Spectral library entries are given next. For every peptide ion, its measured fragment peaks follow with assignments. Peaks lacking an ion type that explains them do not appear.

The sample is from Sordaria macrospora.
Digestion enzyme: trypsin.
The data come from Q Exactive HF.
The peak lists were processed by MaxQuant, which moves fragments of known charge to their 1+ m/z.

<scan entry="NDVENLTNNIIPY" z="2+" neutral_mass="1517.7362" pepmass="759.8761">
<mz>1014.46 997.43 685.31 668.29 572.23 443.23 329.15 279.13 230.08 182.08 136.08</mz>
<intensity>12 20 29 22 11 28 44 999 32 24 47</intensity>
<assignment>"b9" "b9-NH3" "b6" "b6-NH3" "b5" "int(NLTN)" "b3" "y2" "b2" "y1" "Y immonium"</assignment>
</scan>
Confidence: very high

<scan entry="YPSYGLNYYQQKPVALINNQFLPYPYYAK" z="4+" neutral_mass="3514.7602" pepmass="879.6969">
<mz>1772.86 1377.61 1249.55 1161.60 1121.49 1014.53 997.53 958.43 930.43 901.45 804.39 795.37 755.34 684.30 681.33 641.33 632.31 544.27 521.24 518.26 511.22 495.22 494.34 424.19 396.26 390.18 381.25 357.15 348.16 330.15 292.13 268.17 261.12 243.11</mz>
<intensity>27 82 44 189 52 267 21 93 27 999 87 100 60 65 45 626 22 20 49 27 24 81 48 134 33 25 62 54 55 35 19 104 226 52</intensity>
<assignment>"b15" "b11" "b10" "y9" "b9" "y8" "y17-NH3²⁺" "b8" "a8" "y7" "y6" "b7" "int(PYPYYA)" "int(PYPYY)" "b6" "y5" "int(PSYGLN)" "y4" "int(PYPY)" "int(PSYGL)" "b4" "int(PYYA)" "int(PVALI)" "int(YPY)" "int(KPVA)" "int(NQF)" "int(PVAL)" "int(NNQ)" "b3" "b3-H2O" "int(YQ)" "int(PVA)" "b2" "int(NQ)"</assignment>
</scan>
Confidence: very high